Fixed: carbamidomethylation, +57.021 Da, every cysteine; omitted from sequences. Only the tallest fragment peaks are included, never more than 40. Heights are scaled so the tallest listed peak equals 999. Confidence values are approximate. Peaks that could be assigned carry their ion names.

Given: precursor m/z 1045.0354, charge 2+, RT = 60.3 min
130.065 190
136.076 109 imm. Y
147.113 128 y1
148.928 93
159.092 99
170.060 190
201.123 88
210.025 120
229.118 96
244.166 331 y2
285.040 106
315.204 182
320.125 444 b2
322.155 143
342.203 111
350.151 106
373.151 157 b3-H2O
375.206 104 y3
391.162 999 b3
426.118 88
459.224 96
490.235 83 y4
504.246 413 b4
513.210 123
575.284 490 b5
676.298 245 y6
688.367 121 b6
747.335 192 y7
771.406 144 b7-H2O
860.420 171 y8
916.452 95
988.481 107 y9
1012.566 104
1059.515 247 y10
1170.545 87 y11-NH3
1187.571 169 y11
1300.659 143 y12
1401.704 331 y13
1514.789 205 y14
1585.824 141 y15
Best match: [Acetyl]-YNALALTLQAQIAGEDMPK
Match probability: 90%
PTMs: acetylation on the N-terminus
Calculated monoisotopic mass: 2088.0561 Da
Precursor mass error: +0.1 ppm
Bonds covered: 16 of 18

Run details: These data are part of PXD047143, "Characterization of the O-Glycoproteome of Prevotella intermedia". Organism of origin: Prevotella intermedia ATCC 25611 = DSM 20706. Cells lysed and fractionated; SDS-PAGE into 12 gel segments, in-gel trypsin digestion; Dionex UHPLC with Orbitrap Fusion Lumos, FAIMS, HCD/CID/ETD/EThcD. Recorded for this sample: strain: ATCC 25611. Digestion protease: trypsin. Spectrometer: Orbitrap Fusion Lumos.